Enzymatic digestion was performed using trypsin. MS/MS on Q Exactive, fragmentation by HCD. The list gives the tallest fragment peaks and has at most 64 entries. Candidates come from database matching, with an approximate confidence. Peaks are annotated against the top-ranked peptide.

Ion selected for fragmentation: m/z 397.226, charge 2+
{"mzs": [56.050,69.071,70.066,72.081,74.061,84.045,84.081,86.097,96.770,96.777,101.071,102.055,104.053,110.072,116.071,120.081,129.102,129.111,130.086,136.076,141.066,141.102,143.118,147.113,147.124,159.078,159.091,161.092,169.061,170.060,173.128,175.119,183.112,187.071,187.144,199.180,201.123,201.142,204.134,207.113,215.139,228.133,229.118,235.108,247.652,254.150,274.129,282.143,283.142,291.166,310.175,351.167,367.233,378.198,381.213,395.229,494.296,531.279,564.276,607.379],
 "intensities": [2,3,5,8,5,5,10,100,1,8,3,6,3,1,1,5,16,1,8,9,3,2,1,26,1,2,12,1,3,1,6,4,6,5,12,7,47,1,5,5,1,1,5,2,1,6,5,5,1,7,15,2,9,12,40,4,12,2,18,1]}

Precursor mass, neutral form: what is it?
792.437 Da. Working: subtract the proton mass 1.00728 from the m/z, then multiply by 2.

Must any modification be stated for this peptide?
Negative.

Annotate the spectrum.
84.045 [Imm-E-H2O], 84.081 [Imm-K-NH3], 86.097 [Imm-L/I], 102.055 [a1+], 129.102 [y1-H2O+], 130.086 [y1-NH3+], 136.076 [Imm-Y], 147.113 [y1+], 159.078 [a2+], 169.061 [b2-H2O+], 187.071 [b2+], 207.113 [internal-AY-CO], 235.108 [internal-AY], 247.652 [y4++], 282.143 [b3-H2O+], 310.175 [y2+], 381.213 [y3+], 395.229 [b4-H2O+], 494.296 [y4+], 607.379 [y5+]

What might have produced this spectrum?
EGLIAYK, 0.99

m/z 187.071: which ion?
At m/z 187.071 the ion is b2+, which denotes the first 2 residues (EG), charge 1+.

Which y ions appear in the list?
y1, y2, y3, y4 and y5.